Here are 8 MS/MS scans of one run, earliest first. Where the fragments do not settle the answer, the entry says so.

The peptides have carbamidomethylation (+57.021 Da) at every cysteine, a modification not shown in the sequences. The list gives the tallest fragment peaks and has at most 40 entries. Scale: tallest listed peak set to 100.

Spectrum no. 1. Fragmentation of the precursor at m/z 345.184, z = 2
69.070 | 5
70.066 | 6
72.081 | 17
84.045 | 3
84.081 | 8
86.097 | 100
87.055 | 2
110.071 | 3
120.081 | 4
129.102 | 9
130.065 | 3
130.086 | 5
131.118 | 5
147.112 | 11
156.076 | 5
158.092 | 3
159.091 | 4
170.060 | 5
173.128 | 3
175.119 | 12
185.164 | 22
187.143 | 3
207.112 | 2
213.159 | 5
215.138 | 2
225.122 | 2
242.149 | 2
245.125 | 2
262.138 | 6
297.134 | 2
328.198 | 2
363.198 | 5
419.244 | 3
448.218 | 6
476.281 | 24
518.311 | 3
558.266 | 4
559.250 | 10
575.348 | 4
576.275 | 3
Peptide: no reliable match
Neutral mass: 688.353 Da

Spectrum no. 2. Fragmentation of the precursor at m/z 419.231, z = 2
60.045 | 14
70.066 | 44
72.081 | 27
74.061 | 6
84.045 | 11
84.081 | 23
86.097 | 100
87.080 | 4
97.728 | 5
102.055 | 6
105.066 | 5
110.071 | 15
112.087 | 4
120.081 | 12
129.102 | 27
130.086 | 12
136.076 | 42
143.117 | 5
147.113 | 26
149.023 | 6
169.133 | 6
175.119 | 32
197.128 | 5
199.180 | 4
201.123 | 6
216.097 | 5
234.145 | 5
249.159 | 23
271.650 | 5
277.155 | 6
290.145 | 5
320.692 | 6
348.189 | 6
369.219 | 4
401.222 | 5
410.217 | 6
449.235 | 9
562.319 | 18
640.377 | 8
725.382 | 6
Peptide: FQSQISK, probability 45%
Neutral mass: 836.447 Da
Assignments:
m/z 60.045: S immonium
m/z 84.045: Q-NH3 immonium
m/z 84.081: K-NH3 immonium
m/z 86.097: L/I immonium
m/z 120.081: F immonium
m/z 129.102: y1-H2O
m/z 130.086: y1-NH3
m/z 147.113: y1
m/z 234.145: y2
m/z 410.217: precursor-H2O^2
m/z 562.319: y5

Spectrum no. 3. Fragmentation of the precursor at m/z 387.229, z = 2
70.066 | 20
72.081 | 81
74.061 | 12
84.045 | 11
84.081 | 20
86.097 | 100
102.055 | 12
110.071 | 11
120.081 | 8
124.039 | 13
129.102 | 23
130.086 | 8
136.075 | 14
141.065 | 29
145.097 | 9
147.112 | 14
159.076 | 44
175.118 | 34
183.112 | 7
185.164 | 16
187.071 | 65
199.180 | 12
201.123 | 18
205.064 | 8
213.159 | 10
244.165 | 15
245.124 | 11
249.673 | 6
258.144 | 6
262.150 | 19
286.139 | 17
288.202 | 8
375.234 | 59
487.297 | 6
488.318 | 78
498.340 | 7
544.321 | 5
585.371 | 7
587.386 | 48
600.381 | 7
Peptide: GEVLISR, probability 75%
Neutral mass: 772.443 Da
Assignments:
m/z 72.081: V immonium
m/z 84.045: E-H2O immonium
m/z 86.097: L/I immonium
m/z 102.055: E immonium
m/z 159.076: a2
m/z 175.118: y1
m/z 183.112: internal-IS-H2O
m/z 185.164: internal-VL-CO
m/z 187.071: b2
m/z 201.123: internal-IS
m/z 213.159: internal-VL
m/z 245.124: y2-NH3
m/z 258.144: a3
m/z 262.150: y2
m/z 286.139: b3
m/z 375.234: y3
m/z 488.318: y4
m/z 587.386: y5

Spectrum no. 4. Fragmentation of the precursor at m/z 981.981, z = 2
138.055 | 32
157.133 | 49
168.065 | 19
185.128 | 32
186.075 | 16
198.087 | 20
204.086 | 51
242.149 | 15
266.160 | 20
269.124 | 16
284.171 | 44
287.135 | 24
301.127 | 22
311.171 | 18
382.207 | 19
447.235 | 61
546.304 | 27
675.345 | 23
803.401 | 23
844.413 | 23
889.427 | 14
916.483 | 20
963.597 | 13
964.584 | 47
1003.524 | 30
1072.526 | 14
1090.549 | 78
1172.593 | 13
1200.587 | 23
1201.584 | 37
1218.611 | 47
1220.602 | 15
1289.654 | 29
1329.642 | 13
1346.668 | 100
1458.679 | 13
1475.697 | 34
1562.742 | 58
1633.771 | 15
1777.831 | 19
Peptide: not identified
Neutral mass: 1961.947 Da

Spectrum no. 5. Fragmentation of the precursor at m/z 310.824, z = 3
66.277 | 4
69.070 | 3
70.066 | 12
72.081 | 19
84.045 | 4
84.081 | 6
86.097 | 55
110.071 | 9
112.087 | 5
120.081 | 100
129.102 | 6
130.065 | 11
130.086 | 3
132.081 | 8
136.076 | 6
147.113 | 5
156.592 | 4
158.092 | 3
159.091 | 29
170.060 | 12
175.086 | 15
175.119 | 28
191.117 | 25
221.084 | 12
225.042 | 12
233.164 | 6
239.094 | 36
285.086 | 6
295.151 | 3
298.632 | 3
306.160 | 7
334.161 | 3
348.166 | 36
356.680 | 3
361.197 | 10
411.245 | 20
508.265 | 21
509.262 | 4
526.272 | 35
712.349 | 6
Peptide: no reliable match
Neutral mass: 929.450 Da

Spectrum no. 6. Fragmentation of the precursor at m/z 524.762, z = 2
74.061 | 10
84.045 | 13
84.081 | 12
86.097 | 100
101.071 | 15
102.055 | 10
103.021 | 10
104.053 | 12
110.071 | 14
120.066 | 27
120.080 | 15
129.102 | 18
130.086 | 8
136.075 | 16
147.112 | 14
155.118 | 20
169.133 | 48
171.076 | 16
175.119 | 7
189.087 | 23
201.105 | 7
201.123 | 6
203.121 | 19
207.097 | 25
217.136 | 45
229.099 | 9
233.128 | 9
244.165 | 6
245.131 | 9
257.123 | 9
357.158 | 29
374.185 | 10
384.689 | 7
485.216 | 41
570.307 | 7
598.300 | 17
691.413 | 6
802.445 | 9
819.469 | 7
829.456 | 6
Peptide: no reliable match
Neutral mass: 1047.509 Da

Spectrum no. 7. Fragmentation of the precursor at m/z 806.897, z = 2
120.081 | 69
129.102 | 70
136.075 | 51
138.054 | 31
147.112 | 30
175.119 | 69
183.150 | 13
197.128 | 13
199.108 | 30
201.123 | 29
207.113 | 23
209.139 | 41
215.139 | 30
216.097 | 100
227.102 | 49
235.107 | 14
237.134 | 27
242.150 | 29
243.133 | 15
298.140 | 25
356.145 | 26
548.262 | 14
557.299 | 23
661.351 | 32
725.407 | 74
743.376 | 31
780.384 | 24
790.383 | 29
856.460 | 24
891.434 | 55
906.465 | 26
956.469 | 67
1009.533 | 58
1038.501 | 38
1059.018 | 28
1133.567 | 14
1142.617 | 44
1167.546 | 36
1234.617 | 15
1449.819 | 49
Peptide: no peptide assigned
Neutral mass: 1611.779 Da

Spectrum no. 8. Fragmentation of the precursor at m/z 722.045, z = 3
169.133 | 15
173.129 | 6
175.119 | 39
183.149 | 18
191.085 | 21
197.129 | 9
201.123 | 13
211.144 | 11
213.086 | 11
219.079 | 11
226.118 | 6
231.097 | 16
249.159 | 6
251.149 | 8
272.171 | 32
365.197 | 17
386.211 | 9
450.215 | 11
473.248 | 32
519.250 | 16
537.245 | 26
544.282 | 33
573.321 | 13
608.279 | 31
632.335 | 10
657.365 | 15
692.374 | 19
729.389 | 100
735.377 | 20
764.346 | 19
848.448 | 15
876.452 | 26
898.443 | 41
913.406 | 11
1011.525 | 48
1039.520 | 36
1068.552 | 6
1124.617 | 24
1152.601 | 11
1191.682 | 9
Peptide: unidentified
Neutral mass: 2163.113 Da

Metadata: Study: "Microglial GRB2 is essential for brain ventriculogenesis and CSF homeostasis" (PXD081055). The sample was prepared from Mus musculus. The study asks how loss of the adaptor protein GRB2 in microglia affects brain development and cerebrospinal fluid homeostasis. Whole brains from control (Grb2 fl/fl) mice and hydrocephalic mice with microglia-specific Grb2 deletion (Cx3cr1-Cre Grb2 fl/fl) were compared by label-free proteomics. Recorded for this sample: material: whole brain; genotype: wild type (Grb2 fl/fl control). Proteolysis: trypsin. MS2 spectra: HCD, acquired on Q Exactive Plus.